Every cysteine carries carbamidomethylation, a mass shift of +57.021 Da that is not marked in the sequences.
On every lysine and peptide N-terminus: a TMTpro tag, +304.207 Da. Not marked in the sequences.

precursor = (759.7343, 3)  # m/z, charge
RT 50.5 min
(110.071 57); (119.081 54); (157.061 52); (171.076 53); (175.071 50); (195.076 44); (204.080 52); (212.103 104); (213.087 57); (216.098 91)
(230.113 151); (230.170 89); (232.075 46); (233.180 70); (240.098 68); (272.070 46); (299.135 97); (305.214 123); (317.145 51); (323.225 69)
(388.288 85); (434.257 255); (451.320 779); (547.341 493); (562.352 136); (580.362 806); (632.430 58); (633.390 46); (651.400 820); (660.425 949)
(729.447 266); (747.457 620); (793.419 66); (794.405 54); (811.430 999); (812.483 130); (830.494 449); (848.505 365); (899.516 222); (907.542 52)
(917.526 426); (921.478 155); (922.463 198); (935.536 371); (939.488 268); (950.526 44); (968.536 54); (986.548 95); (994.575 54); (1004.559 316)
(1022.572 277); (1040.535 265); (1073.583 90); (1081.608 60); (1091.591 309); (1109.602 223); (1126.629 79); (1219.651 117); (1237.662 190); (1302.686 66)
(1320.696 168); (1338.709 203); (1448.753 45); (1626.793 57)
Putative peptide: ELLSTSSSQTQCAEK, probability 99%
PTMs: only the fixed ones
Calculated mass: 2276.1815 Da
Backbone bonds with an ion: 14 of 14
Protein: WD repeat-containing protein 91 (Wdr91, B2RYI0)
Position in protein: 342-356
Measured neutral mass: 2276.181 Da
Order not fixed by the main ion series: none
Ion assignments: 157.061 internal SS-H2O | 175.071 internal SS | 204.080 internal CA-CO | 212.103 internal QT-H2O | 216.098 internal SQ | 230.113 internal QT | 232.075 internal CA | 299.135 internal SQT-H2O | 305.214 intact tag | 317.145 internal SQT | 434.257 b1 | 451.320 y1 | 547.341 b2 | 562.352 y2-H2O | 580.362 y2 | 632.430 a3 | 633.390 y3-H2O | 651.400 y3 | 660.425 b3 | 729.447 b4-H2O | 747.457 b4 | 793.419 y4-H2O | 794.405 y4-NH3 | 811.430 y4 | 830.494 b5-H2O | 848.505 b5 | 907.542 a6 | 917.526 b6-H2O | 921.478 y5-H2O | 935.536 b6 | 939.488 y5 | 994.575 a7 | 1004.559 b7-H2O | 1022.572 b7 | 1040.535 y6 | 1081.608 a8 | 1091.591 b8-H2O | 1109.602 b8 | 1219.651 b9-H2O | 1237.662 b9 | 1320.696 b10-H2O | 1338.709 b10 | 1448.753 b11-H2O | 1626.793 b12

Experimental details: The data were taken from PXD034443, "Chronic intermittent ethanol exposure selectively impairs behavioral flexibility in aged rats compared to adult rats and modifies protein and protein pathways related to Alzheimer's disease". Sample: Rattus norvegicus. Conditions of this sample: material: hippocampus; time: aged (70 weeks old at start); tmt mix: ethanol gavage and water gavage rats; fraction: 1. Enzyme: trypsin. Data acquired on Q Exactive HF.